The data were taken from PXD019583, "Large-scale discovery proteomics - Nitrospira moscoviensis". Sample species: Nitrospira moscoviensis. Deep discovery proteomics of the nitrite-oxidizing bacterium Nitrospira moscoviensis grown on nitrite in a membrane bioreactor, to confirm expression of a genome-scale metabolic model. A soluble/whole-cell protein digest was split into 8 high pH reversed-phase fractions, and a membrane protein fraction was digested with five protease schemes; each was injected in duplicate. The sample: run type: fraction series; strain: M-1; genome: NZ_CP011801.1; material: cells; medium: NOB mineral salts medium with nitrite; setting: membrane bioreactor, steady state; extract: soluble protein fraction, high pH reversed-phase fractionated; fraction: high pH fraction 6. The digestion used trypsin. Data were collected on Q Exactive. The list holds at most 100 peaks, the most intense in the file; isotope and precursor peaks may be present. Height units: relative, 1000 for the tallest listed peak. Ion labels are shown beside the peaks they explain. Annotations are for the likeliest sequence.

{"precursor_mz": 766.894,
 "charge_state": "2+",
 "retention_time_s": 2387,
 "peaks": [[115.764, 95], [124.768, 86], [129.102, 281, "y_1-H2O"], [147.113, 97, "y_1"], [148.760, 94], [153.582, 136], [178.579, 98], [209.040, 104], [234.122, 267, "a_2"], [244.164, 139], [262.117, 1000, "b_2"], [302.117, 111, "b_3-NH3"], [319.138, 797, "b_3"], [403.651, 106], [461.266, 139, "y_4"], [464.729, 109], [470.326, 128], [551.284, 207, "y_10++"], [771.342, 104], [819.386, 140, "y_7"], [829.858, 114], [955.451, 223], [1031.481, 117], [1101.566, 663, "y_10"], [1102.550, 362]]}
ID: NFGLPGKGWDEGKK (90%)
Explained intensity: 65%
Backbone bonds with an ion: 6 of 13
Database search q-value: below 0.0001
Source protein: Putative Cytochrome c (NITMOv2_0731, A0A0K2G980)
Organism: Nitrospira moscoviensis
Precursor neutral mass: 1531.773 Da
Residues the ladder does not order: N1-F2, P5-K7, G8-D10, E11-K13